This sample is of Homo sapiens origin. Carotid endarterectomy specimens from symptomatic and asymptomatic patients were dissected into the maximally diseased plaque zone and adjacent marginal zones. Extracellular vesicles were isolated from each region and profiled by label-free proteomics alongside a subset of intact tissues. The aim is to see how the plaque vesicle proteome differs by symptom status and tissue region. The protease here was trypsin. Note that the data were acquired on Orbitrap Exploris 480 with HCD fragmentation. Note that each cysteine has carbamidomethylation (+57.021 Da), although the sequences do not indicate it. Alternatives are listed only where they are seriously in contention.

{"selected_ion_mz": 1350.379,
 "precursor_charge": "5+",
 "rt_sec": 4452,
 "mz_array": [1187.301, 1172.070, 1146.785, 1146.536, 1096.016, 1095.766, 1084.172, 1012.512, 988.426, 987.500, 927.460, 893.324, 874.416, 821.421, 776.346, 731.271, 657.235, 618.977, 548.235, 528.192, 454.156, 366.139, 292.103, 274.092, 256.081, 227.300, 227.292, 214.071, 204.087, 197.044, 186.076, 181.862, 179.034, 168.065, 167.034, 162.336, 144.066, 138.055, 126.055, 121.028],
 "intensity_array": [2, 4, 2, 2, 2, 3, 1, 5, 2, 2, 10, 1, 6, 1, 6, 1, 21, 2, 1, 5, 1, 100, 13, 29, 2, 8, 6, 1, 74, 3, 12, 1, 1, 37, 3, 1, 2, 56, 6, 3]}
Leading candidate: none found